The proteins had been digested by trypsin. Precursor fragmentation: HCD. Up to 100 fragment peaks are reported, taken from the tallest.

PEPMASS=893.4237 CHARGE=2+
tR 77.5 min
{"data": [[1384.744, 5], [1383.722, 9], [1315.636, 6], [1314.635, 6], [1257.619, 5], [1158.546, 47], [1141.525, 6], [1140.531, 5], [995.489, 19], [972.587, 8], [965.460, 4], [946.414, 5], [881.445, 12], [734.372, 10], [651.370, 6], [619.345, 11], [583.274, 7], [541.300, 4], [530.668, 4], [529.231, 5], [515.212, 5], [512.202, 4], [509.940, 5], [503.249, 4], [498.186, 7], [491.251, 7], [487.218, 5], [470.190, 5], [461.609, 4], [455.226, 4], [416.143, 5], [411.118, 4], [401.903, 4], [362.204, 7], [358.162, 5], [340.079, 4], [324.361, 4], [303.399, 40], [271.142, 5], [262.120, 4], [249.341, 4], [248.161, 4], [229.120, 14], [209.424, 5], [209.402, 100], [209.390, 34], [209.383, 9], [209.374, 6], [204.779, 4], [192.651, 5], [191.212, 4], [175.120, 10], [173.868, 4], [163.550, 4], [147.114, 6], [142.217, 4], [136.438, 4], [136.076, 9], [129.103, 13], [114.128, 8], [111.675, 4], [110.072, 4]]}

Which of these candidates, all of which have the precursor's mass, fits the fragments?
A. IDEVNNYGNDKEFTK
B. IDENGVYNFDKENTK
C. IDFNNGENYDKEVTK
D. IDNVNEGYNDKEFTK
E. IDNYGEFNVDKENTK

B: IDENGVYNFDKENTK. The number of matched b and y ions is 5 for A, 14 for B, 3 for C, 4 for D and 7 for E.

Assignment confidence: almost certain, 99%
What each peak is: [(147.11, "y1"), (248.16, "y2"), (362.20, "y3"), (491.25, "y4"), (619.35, "y5"), (734.37, "y6"), (881.45, "y7"), (995.49, "y8"), (1158.55, "y9"), (1257.62, "y10"), (1314.64, "y11"), (229.12, "b2"), (358.16, "b3"), (529.23, "b5"), (129.10, "y1-H2O"), (1140.53, "y9-H2O"), (1141.53, "y9-NH3"), (512.20, "b5-NH3"), (271.14, "NGV internal"), (416.14, "DENG internal"), (487.22, "DKEN internal"), (136.08, "imm. Y"), (1315.64, "y11 isotope")]